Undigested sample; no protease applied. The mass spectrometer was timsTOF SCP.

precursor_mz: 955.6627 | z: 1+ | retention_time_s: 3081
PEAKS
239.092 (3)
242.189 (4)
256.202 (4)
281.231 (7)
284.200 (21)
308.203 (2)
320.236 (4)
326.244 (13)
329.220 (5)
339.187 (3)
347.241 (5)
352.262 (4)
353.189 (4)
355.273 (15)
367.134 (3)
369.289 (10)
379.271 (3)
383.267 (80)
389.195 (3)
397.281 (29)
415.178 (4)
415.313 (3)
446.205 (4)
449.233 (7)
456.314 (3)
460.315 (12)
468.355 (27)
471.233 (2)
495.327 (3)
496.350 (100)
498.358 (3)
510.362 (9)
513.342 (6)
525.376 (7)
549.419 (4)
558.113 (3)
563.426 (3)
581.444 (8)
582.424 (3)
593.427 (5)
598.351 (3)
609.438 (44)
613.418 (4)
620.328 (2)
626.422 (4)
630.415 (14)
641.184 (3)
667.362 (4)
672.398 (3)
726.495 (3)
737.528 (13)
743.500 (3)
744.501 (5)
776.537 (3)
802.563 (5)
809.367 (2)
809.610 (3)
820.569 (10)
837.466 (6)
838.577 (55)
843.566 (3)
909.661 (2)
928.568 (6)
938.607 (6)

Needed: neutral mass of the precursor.
Evaluating 1 × (m/z − 1.00728) gives 954.655 Da.

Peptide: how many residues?
It has 9 residues.

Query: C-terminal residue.
Valine [V].

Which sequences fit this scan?
  IVIGIIKTV | very high

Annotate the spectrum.
mz,ion
242.189,int IK
284.200,int IGI
326.244,b3
329.220,y3-H2O
355.273,a4
383.267,b4
397.281,int IGII
456.314,int IIKT
460.315,y4
468.355,a5
496.350,b5
581.444,a6
609.438,b6
630.415,y6
737.528,b7
743.500,y7
820.569,b8-H2O
838.577,b8